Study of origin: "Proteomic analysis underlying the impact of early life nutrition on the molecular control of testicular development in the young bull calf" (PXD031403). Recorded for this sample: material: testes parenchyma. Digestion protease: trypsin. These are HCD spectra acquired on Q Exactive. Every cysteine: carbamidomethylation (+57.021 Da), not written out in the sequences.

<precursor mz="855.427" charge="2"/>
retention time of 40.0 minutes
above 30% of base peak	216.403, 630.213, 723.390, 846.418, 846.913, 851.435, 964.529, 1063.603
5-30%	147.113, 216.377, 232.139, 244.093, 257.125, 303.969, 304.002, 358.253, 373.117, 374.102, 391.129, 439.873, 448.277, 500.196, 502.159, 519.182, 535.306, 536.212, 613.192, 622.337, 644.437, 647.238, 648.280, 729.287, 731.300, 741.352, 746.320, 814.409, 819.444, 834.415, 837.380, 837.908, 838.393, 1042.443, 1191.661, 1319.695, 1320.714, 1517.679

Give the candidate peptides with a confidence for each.
QDM[Oxidation]QQVLQTSSSTLK
Chance of being right: 0.99

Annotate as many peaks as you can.
147.113 [y1]; 244.093 [b2]; 257.125 [int(QQ)]; 373.117 [b3-H2O]; 374.102 [b3-NH3]; 391.129 [b3]; 448.277 [y4]; 502.159 [b4-NH3]; 519.182 [b4]; 535.306 [y5]; 622.337 [y6]; 630.213 [b5-NH3]; 647.238 [b5]; 723.390 [y7]; 729.287 [b6-NH3]; 746.320 [b6]; 834.415 [y8-NH3]; 846.418 [parent-H2O^2+]; 846.913 [parent-NH3^2+]; 851.435 [y8]; 964.529 [y9]; 1063.603 [y10]; 1191.661 [y11]; 1319.695 [y12]

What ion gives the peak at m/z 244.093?
The peak at m/z 244.093 is the ion b2, which here means the first 2 residues (QD), charge 1+.

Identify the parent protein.
Glypican 5 (GPC5, A0AAA9TLA8), residues 83 to 97.